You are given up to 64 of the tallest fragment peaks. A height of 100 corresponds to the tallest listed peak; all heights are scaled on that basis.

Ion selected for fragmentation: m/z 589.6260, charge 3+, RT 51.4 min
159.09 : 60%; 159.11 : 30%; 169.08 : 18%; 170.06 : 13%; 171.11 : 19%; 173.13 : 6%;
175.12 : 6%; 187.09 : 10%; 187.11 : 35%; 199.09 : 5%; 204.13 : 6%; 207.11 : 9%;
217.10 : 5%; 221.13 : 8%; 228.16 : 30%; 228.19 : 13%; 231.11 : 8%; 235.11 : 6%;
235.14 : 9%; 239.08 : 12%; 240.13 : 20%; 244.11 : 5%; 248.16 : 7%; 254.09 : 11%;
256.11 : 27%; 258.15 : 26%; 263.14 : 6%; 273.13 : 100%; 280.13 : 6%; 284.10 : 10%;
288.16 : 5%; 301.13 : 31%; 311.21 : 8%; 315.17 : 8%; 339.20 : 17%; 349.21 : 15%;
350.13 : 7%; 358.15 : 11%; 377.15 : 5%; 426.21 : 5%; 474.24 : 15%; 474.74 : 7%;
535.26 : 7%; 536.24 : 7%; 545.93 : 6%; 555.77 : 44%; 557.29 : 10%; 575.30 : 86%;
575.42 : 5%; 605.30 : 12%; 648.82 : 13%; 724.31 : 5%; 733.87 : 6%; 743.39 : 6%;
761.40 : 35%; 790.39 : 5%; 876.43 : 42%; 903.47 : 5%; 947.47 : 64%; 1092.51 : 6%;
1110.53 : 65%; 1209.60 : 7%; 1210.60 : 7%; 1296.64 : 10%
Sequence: NWGLSVYADK(cm)PETTK
Confidence: leaning
Peaks accounted for:
Imm-W 159.09
internal SV-CO 159.11
internal GL 171.11
internal SV 187.11
internal YA-CO 207.11
y4-NH3²⁺ 231.11
internal YA 235.11
internal VY-CO 235.14
internal GLS-H2O 240.13
internal WG 244.11
y2 248.16
internal GLS 258.15
internal VY 263.14
a2 273.13
b2-NH3 284.10
y5²⁺ 288.16
b2 301.13
y3 349.21
b3 358.15
y8²⁺ 474.24
internal YADK(cm) 536.24
y9²⁺ 555.77
y5-H2O 557.29
y5 575.30
y10²⁺ 605.30
y11²⁺ 648.82
y13²⁺ 733.87
y6-H2O 743.39
y6 761.40
y7 876.43
y8 947.47
y9-H2O 1092.51
y9 1110.53
y10 1209.60
y10 M+1 1210.60
y11 1296.64

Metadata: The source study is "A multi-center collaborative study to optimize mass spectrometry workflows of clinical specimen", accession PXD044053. Sample organism: Homo sapiens. The proteins underwent trypsin digestion. Acquired with HCD fragmentation.